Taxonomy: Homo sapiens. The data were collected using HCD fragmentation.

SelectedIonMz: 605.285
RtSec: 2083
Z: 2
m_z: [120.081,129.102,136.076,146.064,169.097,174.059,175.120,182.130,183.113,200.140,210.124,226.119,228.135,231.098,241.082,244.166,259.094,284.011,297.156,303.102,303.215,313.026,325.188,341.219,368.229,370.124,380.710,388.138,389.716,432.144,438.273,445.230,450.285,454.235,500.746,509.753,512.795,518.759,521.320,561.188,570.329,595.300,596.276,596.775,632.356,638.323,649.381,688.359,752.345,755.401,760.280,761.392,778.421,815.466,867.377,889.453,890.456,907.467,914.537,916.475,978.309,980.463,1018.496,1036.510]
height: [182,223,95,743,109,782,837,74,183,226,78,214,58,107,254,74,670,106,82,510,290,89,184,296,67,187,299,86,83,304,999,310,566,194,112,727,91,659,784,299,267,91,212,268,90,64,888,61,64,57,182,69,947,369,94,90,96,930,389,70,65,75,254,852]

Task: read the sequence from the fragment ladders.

Precursor m/z = 605.285, charge = 2+, neutral mass = 1208.555 Da.

Stepping through the y ions from the C-terminus, beginning from water plus a proton (19.018):
y1 175.120: +156.102 = R
y2 303.215: +128.095 = K
y3 450.285: +147.070 = F
y4 521.320: +71.035 = A
y5 649.381: +128.061 = Q
y6 778.421: +129.040 = E
y7 907.467: +129.046 = E
y8 1036.510: +129.043 = E
From the final y ion to the full peptide (MH+): 173.05 = M with the terminal +42.01

With a proton (1.007) as the starting point, the b ladder from the N-terminus reads:
b1 174.059: +173.052 = M with the terminal +42.01
b2 303.102: +129.043 = E
b3 432.144: +129.042 = E
b4 561.188: +129.044 = E
b6 760.280: +199.092 = a gap consistent with A + Q
Remaining mass between the last b ion and MH+ - H2O: 431.27 = an unresolved gap

The match is (+42.01)-MEEEQAFKR (calculated mass 1208.550 Da).

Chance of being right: 99%
Assignments:
175.12	y1
303.22	y2
450.29	y3
521.32	y4
649.38	y5
778.42	y6
389.72	y6 2+
907.47	y7
454.24	y7 2+
1036.51	y8
518.76	y8 2+
174.06	b1
303.10	b2
432.14	b3
561.19	b4
760.28	b6
632.36	y5-NH3
761.39	y6-NH3
380.71	y6-H2O 2+
889.45	y7-H2O
445.23	y7-H2O 2+
1018.50	y8-H2O
509.75	y8-H2O 2+
146.06	a1
596.28	precursor-H2O 2+
596.78	precursor-NH3 2+
231.10	internal-EE-CO
241.08	internal-EE-H2O
259.09	internal-EE
370.12	internal-EEE-H2O
388.14	internal-EEE
120.08	immonium F
890.46	y7-H2O M+1